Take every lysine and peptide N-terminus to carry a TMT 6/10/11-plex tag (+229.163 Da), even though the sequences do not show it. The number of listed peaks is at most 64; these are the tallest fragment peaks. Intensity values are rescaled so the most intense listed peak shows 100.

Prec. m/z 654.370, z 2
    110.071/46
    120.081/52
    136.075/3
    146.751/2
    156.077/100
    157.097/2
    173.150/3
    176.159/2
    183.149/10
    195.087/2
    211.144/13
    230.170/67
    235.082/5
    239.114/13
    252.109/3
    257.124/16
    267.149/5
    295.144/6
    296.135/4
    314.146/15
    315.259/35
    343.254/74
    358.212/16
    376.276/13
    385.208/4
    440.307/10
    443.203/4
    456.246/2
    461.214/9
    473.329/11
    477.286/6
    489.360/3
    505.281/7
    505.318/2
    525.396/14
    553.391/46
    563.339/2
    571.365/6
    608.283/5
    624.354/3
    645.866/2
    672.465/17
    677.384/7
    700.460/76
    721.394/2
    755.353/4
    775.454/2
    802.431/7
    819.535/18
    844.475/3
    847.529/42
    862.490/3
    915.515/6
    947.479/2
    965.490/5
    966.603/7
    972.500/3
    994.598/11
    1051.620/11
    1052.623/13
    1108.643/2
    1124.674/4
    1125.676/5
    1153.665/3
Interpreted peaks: 156.077 (y_1 +H), 257.124 (y_2 +T), 314.146 (y_3 +G), 461.214 (y_4 +F), 608.283 (y_5 +F), 755.353 (y_6 +F), 965.490 (y_8 +PI), 343.254 (b_1 +L), 440.307 (b_2 +P), 553.391 (b_3 +I), 700.460 (b_4 +F), 847.529 (b_5 +F), 994.598 (b_6 +F), 1051.620 (b_7 +G), 239.114 (y_2-H2O), 296.135 (y_3-H2O), 443.203 (y_4-H2O), 947.479 (y_8-H2O), 315.259 (a_1), 525.396 (a_3), 672.465 (a_4), 819.535 (a_5), 966.603 (a_6), 183.149 (int(PI-CO)), 211.144 (int(PI)), 267.149 (int(FF-CO)), 295.144 (int(FF)), 358.212 (int(PIF)), 505.281 (int(PIFF)), 110.071 (imm H), 120.081 (imm F), 230.170 (cleaved tag), 1052.623 (b_7 isotope)
Putative IDs:
  LPIFFFGTH (confident)
Elemental formula: C64[13C]4H95N12[15N]O13
Calculated mass: 1306.7277 Da
Matched intensity: 86%
Bonds covered: 8 of 8
Protein match: PC4 and SFRS1-interacting protein (PSIP1, O75475)
Organism: Homo sapiens
Cleavage: one end was not made by the enzyme
Residues whose order the peaks leave open: none

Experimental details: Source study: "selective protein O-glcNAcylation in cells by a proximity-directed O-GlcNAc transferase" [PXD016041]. Sample origin: Homo sapiens. Protein digestion was performed with trypsin. The mass spectrometer used was LTQ Orbitrap, with HCD as the fragmentation method.